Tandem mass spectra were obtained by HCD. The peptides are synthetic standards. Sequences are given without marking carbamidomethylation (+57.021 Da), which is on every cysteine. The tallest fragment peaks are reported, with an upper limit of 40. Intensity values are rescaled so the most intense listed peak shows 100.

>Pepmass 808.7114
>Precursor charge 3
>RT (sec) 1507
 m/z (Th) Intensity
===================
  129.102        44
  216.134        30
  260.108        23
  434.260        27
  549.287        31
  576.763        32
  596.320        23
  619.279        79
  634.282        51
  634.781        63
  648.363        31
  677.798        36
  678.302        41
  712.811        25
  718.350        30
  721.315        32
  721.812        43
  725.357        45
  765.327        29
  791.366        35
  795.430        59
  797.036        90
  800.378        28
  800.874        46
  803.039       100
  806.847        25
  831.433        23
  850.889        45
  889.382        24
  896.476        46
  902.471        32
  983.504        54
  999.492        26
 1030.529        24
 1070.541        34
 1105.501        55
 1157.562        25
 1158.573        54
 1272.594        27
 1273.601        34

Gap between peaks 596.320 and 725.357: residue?
Observed 129.037, residue mass 129.043, matched to glutamate (E).

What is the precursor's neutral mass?
First m/z − 1.00728, then × 3: 2423.112 Da.

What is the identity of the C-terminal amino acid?
Residue: lysine (K).

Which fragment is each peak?
  434.260 y4
  549.287 y5
  648.363 y6
  795.430 y7
  896.476 y8
  983.504 y9
  1070.541 y10
  1157.562 y11
  1272.594 y12
  216.134 b2
  596.320 b6
  725.357 b7
  576.763 b11²⁺
  634.282 b12²⁺
  677.798 b13²⁺
  721.315 b14²⁺
  129.102 y1-H2O
  712.811 b14-NH3²⁺
  806.847 b16-NH3²⁺
  803.039 p-NH3³⁺
  634.781 b12²⁺ isotope
  678.302 b13²⁺ isotope
  721.812 b14²⁺ isotope
  1273.601 y12 isotope

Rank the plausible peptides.
SKSVGHEPNSEDSSSTFVDTSVK [99%]

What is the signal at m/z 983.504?
m/z 983.504, ion y9, the last 9 residues (STFVDTSVK), charge 1+.

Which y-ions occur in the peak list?
y4, y5, y6, y7, y8, y9, y10, y11 and y12.

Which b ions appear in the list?
b2, b6, b7, b11, b12, b13 and b14.